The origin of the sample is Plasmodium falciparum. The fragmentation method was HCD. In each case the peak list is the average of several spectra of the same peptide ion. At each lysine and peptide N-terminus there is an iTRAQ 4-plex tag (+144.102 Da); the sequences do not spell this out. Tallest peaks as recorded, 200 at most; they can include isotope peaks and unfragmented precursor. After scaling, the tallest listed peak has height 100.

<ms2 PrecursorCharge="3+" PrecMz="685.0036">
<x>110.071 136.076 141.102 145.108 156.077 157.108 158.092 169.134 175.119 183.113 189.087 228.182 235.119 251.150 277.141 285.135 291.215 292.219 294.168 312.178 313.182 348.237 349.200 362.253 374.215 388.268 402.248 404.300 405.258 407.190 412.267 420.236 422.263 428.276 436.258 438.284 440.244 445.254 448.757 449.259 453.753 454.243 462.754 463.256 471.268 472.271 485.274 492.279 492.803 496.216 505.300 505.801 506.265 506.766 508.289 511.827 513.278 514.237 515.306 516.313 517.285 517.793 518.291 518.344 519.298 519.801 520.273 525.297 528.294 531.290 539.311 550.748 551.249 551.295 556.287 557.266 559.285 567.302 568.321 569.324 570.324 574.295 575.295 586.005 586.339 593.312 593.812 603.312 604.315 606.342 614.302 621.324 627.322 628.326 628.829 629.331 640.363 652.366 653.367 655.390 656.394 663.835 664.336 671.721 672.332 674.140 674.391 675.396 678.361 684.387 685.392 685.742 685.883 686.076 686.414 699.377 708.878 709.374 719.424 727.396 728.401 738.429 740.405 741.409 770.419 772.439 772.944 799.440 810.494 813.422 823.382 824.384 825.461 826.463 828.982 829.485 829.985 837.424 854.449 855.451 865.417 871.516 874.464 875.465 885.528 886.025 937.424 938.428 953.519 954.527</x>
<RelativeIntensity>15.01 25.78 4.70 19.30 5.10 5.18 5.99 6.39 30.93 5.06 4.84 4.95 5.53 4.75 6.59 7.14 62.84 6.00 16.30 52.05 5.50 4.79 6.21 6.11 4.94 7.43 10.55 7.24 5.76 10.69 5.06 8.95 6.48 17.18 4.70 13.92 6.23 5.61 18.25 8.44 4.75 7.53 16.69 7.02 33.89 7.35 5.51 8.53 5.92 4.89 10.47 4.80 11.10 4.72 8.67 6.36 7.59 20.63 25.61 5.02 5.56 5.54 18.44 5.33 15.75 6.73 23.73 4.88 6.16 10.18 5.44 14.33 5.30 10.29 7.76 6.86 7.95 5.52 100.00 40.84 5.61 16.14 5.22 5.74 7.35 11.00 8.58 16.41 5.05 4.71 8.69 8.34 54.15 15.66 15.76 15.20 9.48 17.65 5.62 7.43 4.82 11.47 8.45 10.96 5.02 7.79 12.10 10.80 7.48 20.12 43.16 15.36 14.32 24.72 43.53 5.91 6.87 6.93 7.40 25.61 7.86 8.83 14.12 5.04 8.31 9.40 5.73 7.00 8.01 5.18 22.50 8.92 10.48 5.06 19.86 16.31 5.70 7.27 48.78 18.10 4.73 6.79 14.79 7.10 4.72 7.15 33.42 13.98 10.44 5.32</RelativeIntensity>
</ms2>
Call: MMITSDNYVNILSDHR, confident, 99%
PTMs: only the fixed ones
Elemental formula: C84[13C]3H141N24[15N]O28S2
Matched intensity: 28%
Backbone bonds with an ion: 12 of 15
Fragment matches:
| m/z | ion |
|---|---|
| 175.119 | y1 +R |
| 312.178 | y2 +H |
| 514.237 | y4 +SD |
| 627.322 | y5 +L |
| 740.405 | y6 +I |
| 854.449 | y7 +N |
| 953.519 | y8 +V |
| 407.190 | b2 +MM |
| 520.273 | b3 +I |
| 621.324 | b4 +T |
| 823.382 | b6 +SD |
| 937.424 | b7 +N |
| 157.108 | y1-H2O |
| 158.092 | y1-NH3 |
| 294.168 | y2-H2O |
| 837.424 | y7-NH3 |
| 603.312 | b4-H2O |
| 492.279 | a3 |
| 110.071 | immonium H |
| 136.076 | immonium Y |
| 145.108 | whole tag |
| 313.182 | y2 iso1 |
| 604.315 | b4-H2O iso1 |
| 628.326 | y5 iso1 |
| 741.409 | y6 iso1 |
| 824.384 | b6 iso1 |
| 855.451 | y7 iso1 |
| 938.428 | b7 iso1 |
| 954.527 | y8 iso1 |